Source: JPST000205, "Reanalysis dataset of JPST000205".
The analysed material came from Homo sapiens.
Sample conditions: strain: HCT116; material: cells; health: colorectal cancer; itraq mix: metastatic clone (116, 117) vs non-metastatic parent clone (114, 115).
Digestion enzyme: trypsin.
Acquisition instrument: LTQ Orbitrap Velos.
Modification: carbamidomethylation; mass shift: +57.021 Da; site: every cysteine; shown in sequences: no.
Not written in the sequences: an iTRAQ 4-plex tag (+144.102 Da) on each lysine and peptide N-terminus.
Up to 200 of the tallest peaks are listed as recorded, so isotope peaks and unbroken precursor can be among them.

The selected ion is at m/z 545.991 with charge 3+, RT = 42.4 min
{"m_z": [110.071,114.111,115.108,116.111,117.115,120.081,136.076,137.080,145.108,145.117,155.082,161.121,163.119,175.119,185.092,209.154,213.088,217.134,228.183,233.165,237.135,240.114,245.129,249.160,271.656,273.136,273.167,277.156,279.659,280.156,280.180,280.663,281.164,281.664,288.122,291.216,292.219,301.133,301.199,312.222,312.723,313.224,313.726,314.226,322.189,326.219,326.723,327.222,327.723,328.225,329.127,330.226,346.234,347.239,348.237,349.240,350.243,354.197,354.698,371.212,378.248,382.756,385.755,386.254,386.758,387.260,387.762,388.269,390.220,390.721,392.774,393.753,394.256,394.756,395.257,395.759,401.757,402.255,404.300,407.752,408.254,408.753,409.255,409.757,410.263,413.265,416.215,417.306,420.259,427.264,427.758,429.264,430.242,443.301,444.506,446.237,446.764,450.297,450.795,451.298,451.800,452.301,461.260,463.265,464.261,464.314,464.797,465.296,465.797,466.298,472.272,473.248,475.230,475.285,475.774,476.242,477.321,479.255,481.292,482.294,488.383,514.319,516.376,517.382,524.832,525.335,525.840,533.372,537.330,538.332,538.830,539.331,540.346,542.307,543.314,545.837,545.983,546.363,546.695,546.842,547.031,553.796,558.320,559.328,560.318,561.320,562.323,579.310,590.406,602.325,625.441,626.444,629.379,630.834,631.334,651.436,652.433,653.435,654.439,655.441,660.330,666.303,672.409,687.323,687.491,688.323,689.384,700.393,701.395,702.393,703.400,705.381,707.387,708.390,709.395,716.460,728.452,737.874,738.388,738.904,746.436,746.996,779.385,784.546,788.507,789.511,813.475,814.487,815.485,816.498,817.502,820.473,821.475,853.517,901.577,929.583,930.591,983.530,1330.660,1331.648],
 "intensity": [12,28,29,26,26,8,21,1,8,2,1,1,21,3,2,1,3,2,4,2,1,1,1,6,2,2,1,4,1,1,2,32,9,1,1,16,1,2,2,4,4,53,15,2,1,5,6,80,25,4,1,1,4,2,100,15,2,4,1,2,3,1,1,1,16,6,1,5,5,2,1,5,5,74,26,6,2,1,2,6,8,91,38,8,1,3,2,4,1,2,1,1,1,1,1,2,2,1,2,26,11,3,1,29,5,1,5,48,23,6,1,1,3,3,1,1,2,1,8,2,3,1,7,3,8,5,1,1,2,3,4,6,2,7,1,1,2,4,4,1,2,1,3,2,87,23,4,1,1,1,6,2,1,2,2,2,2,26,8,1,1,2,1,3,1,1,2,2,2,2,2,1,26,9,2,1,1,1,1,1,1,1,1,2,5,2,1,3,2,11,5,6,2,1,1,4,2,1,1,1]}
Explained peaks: 291.22 (y1+ +K), 348.24 (y2+ +G), 463.27 (y3+ +D), 560.32 (y4+ +P), 280.66 (y4++), 707.39 (y5+ +F), 354.20 (y5++), 820.47 (y6+ +L), 983.53 (y7+ +Y), 417.31 (b1+ +K), 209.15 (b1++), 516.38 (b2+ +V), 653.44 (b3+ +H), 327.22 (b3++), 816.50 (b4+ +Y), 408.75 (b4++), 929.58 (b5+ +L), 465.30 (b5++), 538.83 (b6++ +F), 330.23 (y2-H2O+), 446.24 (y3-NH3+), 542.31 (y4-H2O+), 271.66 (y4-H2O++), 488.38 (a2+), 625.44 (a3+), 788.51 (a4+), 185.09 (int. PD-CO), 213.09 (int. PD), 217.13 (int. FP-CO), 237.14 (int. VH), 245.13 (int. FP), 249.16 (int. YL-CO), 273.14 (int. HY-CO), 277.16 (int. YL), 301.13 (int. HY), 110.07 (imm(H)), 120.08 (imm(F)), 136.08 (imm(Y)), 114.11 (reporter ion), 115.11 (reporter ion), 116.11 (reporter ion), 117.12 (reporter ion), 137.08 (imm(Y) M+1), 281.16 (y4++ M+1), 281.66 (y4++ M+2), 292.22 (y1+ M+1), 327.72 (b3++ M+1), 328.23 (b3++ M+2), 349.24 (y2+ M+1), 350.24 (y2+ M+2), 354.70 (y5++ M+1), 409.26 (b4++ M+1), 409.76 (b4++ M+2), 410.26 (b4++ M+3), 465.80 (b5++ M+1), 466.30 (b5++ M+2), 517.38 (b2+ M+1), 543.31 (y4-H2O+ M+1), 561.32 (y4+ M+1), 562.32 (y4+ M+2), 626.44 (a3+ M+1), 654.44 (b3+ M+1), 655.44 (b3+ M+2), 708.39 (y5+ M+1), 709.40 (y5+ M+2), 789.51 (a4+ M+1), 817.50 (b4+ M+1), 821.48 (y6+ M+1), 930.59 (b5+ M+1)
Best hit: KVHYLFPDGK 99%
Mods: only the fixed ones | Elemental formula: C70[13C]9H122N17[15N]3O17 | Calculated mass: 1634.9510 Da | Backbone bonds with an ion: 9 of 9 | Protein's organism: Homo sapiens | Precursor neutral mass: 1634.951 Da | Stretches of unproven order: none